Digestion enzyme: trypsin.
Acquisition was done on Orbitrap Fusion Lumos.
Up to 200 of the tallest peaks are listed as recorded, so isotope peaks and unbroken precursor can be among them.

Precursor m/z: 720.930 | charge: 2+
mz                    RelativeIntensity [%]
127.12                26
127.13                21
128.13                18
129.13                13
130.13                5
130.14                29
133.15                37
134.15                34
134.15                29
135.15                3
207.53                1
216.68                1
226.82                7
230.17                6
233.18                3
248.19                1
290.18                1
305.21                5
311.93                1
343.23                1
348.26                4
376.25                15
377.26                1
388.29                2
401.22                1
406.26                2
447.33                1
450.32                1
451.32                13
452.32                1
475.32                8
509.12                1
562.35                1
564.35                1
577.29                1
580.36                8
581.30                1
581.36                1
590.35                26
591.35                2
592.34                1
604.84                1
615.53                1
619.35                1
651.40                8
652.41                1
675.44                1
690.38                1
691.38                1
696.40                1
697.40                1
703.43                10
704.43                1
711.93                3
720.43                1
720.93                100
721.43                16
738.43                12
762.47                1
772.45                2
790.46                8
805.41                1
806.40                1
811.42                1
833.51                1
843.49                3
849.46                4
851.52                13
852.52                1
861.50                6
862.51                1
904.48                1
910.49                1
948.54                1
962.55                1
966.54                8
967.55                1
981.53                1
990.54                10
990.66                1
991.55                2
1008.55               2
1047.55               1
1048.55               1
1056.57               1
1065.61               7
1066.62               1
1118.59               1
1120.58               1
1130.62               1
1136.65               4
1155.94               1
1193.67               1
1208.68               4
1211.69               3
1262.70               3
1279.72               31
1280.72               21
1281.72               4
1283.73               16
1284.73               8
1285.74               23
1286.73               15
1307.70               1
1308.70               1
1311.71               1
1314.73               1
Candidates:
#1 [+304.2071]-AVDLSAEK[+304.2071] (0.99)
Modified residues: a TMTpro tag on the N-terminus and a TMTpro tag on K8 | Formula: C51[13C]14H111N11[15N]4O20 | Intensity explained: 73% | Cleavages seen: 7 of 7 | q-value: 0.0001
Ions assigned: 720.93 [precursor++], 133.15 [reporter ion], 134.15 [reporter ion], 130.14 [reporter ion], 134.15 [reporter ion], 127.12 [reporter ion], 590.35 [b3], 127.13 [reporter ion], 128.13 [reporter ion], 721.43 [precursor++ isotope], 376.25 [b1], 851.52 [y5], 129.13 [reporter ion], 451.32 [y1], 738.43 [y4], 990.54 [b7], 703.43 [b4], 475.32 [b2], 966.54 [y6], 790.46 [b5], 580.36 [y2], 651.40 [y3], 1065.61 [y7], 861.50 [b6], 305.21 [tag ion], 130.13 [reporter ion], 348.26 [a1], 711.93 [precursor-H2O++], 135.15 [reporter ion], 843.49 [b6-H2O], 772.45 [b5-H2O], 591.35 [b3 isotope], 991.55 [b7 isotope], 447.33 [a2], 833.51 [y5-H2O], 675.44 [a4], 852.52 [y5 isotope], 704.43 [b4 isotope], 962.55 [a7], 762.47 [a5], 967.55 [y6 isotope], 862.51 [b6 isotope], 1066.62 [y7 isotope], 652.41 [y3 isotope], 562.35 [a3], 452.32 [y1 isotope], 581.36 [y2 isotope], 948.54 [y6-H2O], 377.26 [b1 isotope]